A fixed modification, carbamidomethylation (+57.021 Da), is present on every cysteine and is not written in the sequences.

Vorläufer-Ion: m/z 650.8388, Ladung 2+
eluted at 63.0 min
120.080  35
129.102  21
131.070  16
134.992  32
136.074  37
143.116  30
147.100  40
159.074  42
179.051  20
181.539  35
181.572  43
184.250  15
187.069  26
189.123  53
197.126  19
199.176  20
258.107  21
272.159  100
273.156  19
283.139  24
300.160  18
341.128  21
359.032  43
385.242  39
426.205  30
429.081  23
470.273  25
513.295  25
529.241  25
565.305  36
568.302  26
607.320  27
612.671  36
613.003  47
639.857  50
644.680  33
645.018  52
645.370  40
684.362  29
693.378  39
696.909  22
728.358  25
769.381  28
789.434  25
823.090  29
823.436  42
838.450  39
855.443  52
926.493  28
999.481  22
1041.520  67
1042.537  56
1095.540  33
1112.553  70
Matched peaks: 189.12 is y2 | 159.07 is b2 | 272.16 is b3 | 385.24 is b4 | 513.30 is b5 | 855.44 is b8 | 926.49 is b9 | 1041.52 is b10 | 1112.55 is b11 | 1095.54 is b11-NH3 | 258.11 is int(ADA)
Sequence: SALLQDNIADAVA (very high)
Modifications: none
Molecular formula: C55H93N15O21
Precursor mass error: -3.1 ppm
Share of listed intensity explained: 29%
Cleavages seen: 8 of 12
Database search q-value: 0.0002
Protein's organism: Homo sapiens
Measured neutral mass: 1299.663 Da
Stretches of unproven order: S1-A2, D6-I8, V12-A13

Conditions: The sample comes from Homo sapiens. Conditions of this sample: material: tear fluid; extract: endogenous peptides (10 kDa filtrate). Enzyme: none (no digestion step). Precursors were fragmented using HCD; instrument: Orbitrap Eclipse.